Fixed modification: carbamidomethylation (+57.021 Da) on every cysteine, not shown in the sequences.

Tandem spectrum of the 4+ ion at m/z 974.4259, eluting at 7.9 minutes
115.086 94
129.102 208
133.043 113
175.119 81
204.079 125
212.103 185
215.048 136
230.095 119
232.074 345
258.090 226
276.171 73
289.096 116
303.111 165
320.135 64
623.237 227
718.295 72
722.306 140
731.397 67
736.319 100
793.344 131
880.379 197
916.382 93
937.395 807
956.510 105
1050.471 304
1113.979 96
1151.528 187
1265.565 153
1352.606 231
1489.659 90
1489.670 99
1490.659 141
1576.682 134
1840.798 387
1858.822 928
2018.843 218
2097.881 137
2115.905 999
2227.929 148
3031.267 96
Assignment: ACAQGTFKPLSGEGSCQPCPANSHSNTIGSAVCQCR
Est. probability: 0.99
Lower-ranked matches: none
PTMs: only the fixed ones
Chemical formula: C155H248N52O56S5
Monoisotopic mass: 3893.6760 Da
Matched intensity: 84%
Cleavages seen: 18 of 35
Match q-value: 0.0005
Neutral mass: 3893.674 Da
Order not shown by the fragments: A1-C2, Q4-K8, P9-Q17, P20-N22, C33-C35
Peak annotations:
133.04,imm C(cam)
175.12,y1
204.08,a2
230.10,internal-PC-28
232.07,b2
258.09,internal-PC
276.17,internal-FK
289.10,internal-CQ
303.11,b3
623.24,y4
718.30,b7-18
722.31,y5
793.34,y6
880.38,y7
937.40,y8
1050.47,y9
1113.98,y20-17^2
1151.53,y10
1265.57,y11
1352.61,y12
1489.66,y13
1490.66,y13 13C
1576.68,y14
1840.80,y17-18
1858.82,y17
2018.84,y18
2097.88,y19-18
2115.91,y19
3031.27,y28

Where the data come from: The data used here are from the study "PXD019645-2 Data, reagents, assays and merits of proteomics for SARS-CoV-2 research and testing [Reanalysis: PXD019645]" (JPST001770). Digestion of the proteins employed trypsin. Spectra from Orbitrap Fusion Lumos.